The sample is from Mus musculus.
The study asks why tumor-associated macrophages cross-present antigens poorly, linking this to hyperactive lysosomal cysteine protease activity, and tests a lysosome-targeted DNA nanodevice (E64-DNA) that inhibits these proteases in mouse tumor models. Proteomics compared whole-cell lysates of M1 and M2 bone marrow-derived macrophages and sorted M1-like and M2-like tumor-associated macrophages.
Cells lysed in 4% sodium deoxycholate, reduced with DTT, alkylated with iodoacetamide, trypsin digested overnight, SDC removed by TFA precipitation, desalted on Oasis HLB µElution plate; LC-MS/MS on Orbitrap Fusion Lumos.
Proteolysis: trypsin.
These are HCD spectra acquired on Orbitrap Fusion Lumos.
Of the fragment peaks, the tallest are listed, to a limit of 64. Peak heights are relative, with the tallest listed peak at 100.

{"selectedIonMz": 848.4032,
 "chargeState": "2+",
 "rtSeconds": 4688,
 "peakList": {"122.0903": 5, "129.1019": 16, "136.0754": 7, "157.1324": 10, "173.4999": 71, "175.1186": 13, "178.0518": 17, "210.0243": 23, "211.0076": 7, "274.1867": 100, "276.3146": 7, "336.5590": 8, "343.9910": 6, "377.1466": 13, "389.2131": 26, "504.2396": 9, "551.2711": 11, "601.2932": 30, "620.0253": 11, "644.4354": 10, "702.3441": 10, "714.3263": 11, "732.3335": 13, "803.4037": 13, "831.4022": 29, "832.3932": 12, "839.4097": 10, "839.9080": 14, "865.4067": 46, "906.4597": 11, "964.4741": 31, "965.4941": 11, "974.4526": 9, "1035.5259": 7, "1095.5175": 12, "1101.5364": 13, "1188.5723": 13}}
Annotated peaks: 175.1186 is y1 | 274.1867 is y2 | 389.2131 is y3 | 504.2396 is y4 | 601.2932 is y5 | 702.3441 is y6 | 865.4067 is y7 | 964.4741 is y8 | 1101.5364 is y9 | 551.2711 is y9++ | 1188.5723 is y10 | 732.3335 is b7 | 831.4022 is b8 | 1095.5175 is b10 | 377.1466 is b4-H2O | 714.3263 is b7-H2O | 803.4037 is a8 | 839.4097 is prec-H2O++ | 136.0754 is immonium Y | 839.9080 is prec-H2O++ iso1
Top candidate: GSYSLSHVYTPN[Deamidated]DVR (confidence 0.99)
PTMs: deamidation on N12 | Intensity explained: 64% | Cleavages seen: 10 of 14 | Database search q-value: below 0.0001 | Protein match: Beta-hexosaminidase subunit beta (Hexb, P20060) | Position in protein: 237-251 | Stretches of unproven order: G1-L5